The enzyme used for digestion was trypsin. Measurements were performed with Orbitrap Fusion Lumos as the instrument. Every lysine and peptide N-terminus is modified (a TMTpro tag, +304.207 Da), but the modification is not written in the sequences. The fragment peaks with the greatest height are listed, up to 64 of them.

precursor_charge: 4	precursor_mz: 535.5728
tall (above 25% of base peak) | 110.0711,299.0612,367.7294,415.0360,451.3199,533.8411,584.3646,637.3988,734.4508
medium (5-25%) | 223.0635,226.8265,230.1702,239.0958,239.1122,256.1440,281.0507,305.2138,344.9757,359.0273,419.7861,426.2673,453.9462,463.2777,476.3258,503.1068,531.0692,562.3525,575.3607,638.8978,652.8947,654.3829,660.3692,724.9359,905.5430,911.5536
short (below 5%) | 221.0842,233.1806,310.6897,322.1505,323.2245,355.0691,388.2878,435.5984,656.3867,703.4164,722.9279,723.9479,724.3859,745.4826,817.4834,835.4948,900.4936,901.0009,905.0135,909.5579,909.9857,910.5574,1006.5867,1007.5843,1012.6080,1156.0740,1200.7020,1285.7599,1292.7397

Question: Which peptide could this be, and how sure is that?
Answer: TKIDTHTPWK
Chance of being right: 99%
Also possible: n/a

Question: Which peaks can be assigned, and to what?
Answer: b5++ = 584.3646 | b4++ = 533.8411 | y1 = 451.3199 | y3 = 734.4508 | y2 = 637.3988 | y3++ = 367.7294 | imm(H) = 110.0711 | b6++ = 652.8947 | b5-H2O++ = 575.3607 | b2++ = 419.7861 | precursor-H2O++++ = 531.0692 | int. TH = 239.1122 | cleaved tag = 305.2138 | b3++ = 476.3258 | b6+++ = 435.5984 | y2-NH3++ = 310.6897 | b7++ = 703.4164 | y4 = 835.4948 | y4-H2O = 817.4834

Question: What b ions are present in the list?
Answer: b2, b3, b4, b5, b6 and b7.

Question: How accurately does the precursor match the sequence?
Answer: Theory gives m/z 535.5740; the error is then -2.3 ppm.

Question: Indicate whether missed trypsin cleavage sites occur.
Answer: Missed cleavages: 1; C-terminal to K2.

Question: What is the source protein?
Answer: UvrABC system protein A (uvrA, Q6MRC9), residues 382 to 391.